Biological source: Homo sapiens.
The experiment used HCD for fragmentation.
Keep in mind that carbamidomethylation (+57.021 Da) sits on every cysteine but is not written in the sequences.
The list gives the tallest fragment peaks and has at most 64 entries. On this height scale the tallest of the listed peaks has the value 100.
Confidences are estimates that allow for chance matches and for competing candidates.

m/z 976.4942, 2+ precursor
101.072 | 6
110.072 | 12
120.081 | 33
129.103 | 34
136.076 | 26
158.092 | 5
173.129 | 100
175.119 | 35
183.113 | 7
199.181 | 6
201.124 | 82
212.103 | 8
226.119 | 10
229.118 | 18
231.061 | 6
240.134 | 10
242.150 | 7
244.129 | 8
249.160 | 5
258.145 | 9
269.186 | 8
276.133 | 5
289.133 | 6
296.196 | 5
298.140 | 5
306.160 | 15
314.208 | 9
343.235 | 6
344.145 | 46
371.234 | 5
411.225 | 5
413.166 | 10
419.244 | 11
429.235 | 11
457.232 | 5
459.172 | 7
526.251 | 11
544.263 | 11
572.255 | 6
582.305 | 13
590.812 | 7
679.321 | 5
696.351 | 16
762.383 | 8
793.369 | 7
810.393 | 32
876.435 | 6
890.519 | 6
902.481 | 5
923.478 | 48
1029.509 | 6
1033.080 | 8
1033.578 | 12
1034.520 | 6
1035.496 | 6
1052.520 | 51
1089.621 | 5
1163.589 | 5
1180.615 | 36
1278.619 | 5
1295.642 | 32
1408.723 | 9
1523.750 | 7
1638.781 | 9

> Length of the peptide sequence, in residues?
Residue count: 16.

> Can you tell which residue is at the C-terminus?
Arginine, R.

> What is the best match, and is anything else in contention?
SLLDDLDKELNNYIMR, very high

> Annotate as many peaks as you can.
a2 173.13
b2 201.12
y8 1052.52
y7 923.48
internal LDD 344.15
y9 1180.62
y1 175.12
y6 810.39
y10 1295.64
Y immonium 136.08
internal LD 229.12
y5 696.35
y2 306.16
y4 582.31
y3 419.24
b5 544.26
b4 429.24
b5-18 526.25
internal KE-18 240.13
y11 1408.72
y13 1638.78
internal KE 258.15
b3 314.21
y12^2+ 762.38
internal DK 244.13
y6-17 793.37
y12 1523.75
internal DDLD 459.17
y9^2+ 590.81
b2-18 183.11
y2-17 289.13
internal DD 231.06
b9 1029.51
y14^2+ 876.44
y8-17 1035.50
internal LLDD 457.23
y1-17 158.09
y10-17 1278.62
y9-17 1163.59
b3-18 296.20
b4-18 411.23
y5-17 679.32